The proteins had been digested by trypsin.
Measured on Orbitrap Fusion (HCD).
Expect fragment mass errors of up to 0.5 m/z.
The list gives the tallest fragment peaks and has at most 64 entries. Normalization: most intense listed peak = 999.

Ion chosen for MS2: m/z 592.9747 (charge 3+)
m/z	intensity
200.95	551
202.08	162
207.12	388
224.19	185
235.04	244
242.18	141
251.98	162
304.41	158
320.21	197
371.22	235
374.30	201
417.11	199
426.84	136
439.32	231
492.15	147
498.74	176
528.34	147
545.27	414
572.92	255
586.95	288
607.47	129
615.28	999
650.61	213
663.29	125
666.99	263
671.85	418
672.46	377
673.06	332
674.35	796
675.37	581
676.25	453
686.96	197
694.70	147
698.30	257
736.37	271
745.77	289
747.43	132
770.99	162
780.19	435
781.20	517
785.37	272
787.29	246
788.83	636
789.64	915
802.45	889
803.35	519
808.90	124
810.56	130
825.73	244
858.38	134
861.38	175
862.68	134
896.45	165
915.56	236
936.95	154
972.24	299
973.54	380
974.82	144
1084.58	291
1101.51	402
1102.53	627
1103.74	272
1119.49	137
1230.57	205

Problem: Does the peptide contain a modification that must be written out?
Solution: No modification to report.

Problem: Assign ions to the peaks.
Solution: 545.27: y4, 674.35: y5, 802.45: y6, 915.56: y7, 1101.51: y9, 615.28: y10 2+, 671.85: y11 2+, 745.77: y12 2+, 788.83: y13 2+, 200.95: b2, 528.34: y4-NH3, 785.37: y6-NH3, 417.11: y3 or b4-H2O, 586.95: precursor-H2O 3+, 803.35: y6 M+1

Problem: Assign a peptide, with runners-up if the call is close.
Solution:
1. AESFLKEGIQEQLER, confident, 99%

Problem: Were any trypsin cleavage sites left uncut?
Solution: No cut occurred after K6, so the count is 1.

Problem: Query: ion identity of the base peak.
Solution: What appears at m/z 615.28 is y10 2+, namely the last 10 residues (KEGIQEQLER), charge 2+.

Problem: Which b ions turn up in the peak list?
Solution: b2.

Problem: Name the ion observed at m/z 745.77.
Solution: The peak at m/z 745.77 belongs to y12 2+, i.e. the last 12 residues (FLKEGIQEQLER), charge 2+.